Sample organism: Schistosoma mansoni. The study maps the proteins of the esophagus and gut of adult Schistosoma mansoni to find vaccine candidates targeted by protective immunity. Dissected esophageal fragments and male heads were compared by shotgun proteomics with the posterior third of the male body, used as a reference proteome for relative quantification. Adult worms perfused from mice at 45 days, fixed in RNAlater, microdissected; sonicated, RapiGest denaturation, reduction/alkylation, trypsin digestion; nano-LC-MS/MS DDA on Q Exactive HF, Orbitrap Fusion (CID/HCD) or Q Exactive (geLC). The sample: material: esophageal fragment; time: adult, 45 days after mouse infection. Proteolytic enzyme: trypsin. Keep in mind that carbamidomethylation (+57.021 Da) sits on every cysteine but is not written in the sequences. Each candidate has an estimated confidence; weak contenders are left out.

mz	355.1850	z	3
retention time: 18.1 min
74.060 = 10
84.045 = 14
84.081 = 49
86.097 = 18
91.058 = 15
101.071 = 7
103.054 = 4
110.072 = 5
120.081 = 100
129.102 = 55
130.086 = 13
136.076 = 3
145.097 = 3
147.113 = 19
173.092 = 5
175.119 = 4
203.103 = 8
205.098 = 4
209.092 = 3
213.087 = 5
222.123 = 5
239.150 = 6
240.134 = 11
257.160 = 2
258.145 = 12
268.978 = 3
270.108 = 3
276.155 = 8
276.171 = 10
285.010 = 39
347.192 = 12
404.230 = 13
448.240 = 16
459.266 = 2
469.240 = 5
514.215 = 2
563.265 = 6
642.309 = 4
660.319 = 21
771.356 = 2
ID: FKQPDTAEK - very strong, 99%
Formula: C47H74N12O16
Theoretical neutral mass: 1062.5346 Da
Mass error: -1.3 ppm
Bonds covered: 7 of 8
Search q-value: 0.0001
Species: Schistosoma mansoni
Assignments: 74.060 = y1++, 84.045 = imm(E-H2O), 84.081 = imm(K-NH3), 101.071 = imm(Q), 120.081 = imm(F), 129.102 = y1-H2O, 130.086 = y1-NH3, 145.097 = int TA-CO, 147.113 = y1, 173.092 = int TA, 213.087 = int PD, 257.160 = int KQ, 258.145 = y2-H2O, 276.155 = y2, 276.171 = b2, 347.192 = y3, 404.230 = b3, 448.240 = y4, 469.240 = int KQPD, 514.215 = int PDTAE, 563.265 = y5, 642.309 = y6-H2O, 660.319 = y6